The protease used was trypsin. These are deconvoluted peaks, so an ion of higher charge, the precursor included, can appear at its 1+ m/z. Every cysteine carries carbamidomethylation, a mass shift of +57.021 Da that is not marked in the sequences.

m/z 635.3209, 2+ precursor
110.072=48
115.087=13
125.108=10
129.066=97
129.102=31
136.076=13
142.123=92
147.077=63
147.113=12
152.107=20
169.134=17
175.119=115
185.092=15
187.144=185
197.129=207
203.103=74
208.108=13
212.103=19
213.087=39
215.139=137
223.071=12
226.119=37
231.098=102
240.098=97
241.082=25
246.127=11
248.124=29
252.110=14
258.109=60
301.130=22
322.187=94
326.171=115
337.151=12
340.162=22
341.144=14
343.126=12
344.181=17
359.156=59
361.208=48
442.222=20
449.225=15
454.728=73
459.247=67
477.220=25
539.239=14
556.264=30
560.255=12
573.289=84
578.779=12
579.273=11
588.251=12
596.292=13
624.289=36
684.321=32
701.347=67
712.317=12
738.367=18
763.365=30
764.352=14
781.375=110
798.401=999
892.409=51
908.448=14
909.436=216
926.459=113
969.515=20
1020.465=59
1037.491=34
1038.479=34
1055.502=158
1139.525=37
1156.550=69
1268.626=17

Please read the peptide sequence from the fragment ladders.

The uncharged mass of the precursor at m/z 635.3209 (2+) is 1268.627 Da.

y ladder from the C-terminus, baseline water + proton = 19.018:
y1 175.119: +156.101 = R
y2 322.187: +147.068 = F
y3 459.247: +137.060 = H
y4 573.289: +114.042 = N
y5 701.347: +128.058 = Q
y6 798.401: +97.054 = P
y7 926.459: +128.058 = Q
y8 1055.502: +129.043 = E
y9 1156.550: +101.048 = T
The gap from the last y ion to the whole peptide (MH+) is 113.08, which corresponds to L/I

b ions in order from the N-terminus, measured from a proton (1.007):
b2 215.139: +214.132 = perhaps L/I + T (order unknown)
b3 344.181: +129.042 = E

Match: ITEQPQNHFR, calculated mass 1268.626 Da. Caveat: nothing in these steps tells L from I.

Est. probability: 99%
Fragment annotation: 175.119: y1; 322.187: y2; 459.247: y3; 573.289: y4; 701.347: y5; 798.401: y6; 926.459: y7; 1055.502: y8; 1156.550: y9; 578.779: y9++; 215.139: b2; 344.181: b3; 442.222: y3-NH3; 556.264: y4-NH3; 684.321: y5-NH3; 781.375: y6-NH3; 909.436: y7-NH3; 1037.491: y8-H2O; 1038.479: y8-NH3; 1139.525: y9-NH3; 197.129: b2-H2O; 326.171: b3-H2O; 187.144: a2; 203.103: internal TE-CO; 213.087: internal TE-H2O; 226.119: internal QP; 231.098: internal TE; 240.098: internal EQ-H2O; 252.110: internal NH; 258.109: internal EQ; 340.162: internal PQN; 341.144: internal TEQ-H2O; 359.156: internal TEQ; 477.220: internal PQNH; 624.289: internal PQNHF; 110.072: H immonium